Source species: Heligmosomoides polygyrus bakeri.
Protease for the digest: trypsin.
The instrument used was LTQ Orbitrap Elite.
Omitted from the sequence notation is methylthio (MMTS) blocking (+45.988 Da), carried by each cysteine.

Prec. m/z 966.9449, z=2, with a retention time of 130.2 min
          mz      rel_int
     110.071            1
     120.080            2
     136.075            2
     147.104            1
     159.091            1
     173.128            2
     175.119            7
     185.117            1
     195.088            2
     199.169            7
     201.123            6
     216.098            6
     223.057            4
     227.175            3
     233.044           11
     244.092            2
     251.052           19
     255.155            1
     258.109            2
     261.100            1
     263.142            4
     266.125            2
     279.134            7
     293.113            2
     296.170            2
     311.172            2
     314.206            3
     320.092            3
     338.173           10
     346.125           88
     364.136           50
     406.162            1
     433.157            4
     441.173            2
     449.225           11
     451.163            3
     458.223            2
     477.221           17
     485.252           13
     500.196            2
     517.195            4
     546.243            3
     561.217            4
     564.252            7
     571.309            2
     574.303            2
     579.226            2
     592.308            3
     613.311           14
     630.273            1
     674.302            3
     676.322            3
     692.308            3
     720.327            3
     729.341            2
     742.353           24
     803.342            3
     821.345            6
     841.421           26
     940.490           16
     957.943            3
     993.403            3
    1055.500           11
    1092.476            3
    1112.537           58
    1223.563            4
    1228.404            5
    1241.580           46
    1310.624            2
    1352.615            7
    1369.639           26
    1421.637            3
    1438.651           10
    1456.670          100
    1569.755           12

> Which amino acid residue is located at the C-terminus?
Arginine (R)

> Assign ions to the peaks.
175.119 [y1]; 485.252 [y3]; 613.311 [y4]; 742.353 [y5]; 841.421 [y6]; 940.490 [y7]; 1112.537 [y9]; 1241.580 [y10]; 1369.639 [y11]; 1456.670 [y12]; 1569.755 [y13]; 251.052 [b2]; 364.136 [b3]; 477.221 [b4]; 564.252 [b5]; 692.308 [b6]; 993.403 [b9]; 1092.476 [b10]; 1223.563 [y10-18]; 1352.615 [y11-17]; 676.322 [y11-18(2+)]; 1438.651 [y12-18]; 720.327 [y12-17(2+)]; 233.044 [b2-18]; 346.125 [b3-18]; 546.243 [b5-18]; 674.302 [b6-18]; 803.342 [b7-18]; 223.057 [a2]; 449.225 [a4]; 957.943 [parent-18(2+)]; 173.128 [int(IS-28)]; 201.123 [int(IS)]; 216.098 [int(SQ)]; 227.175 [int(LI)]; 258.109 [int(QE)]; 314.206 [int(LIS)]; 458.223 [int(ISQE)]; 120.080 [Imm-F]; 136.075 [Imm-Y]

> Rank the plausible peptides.
CTLISQEGDVVEQFYR
Conf.: very strong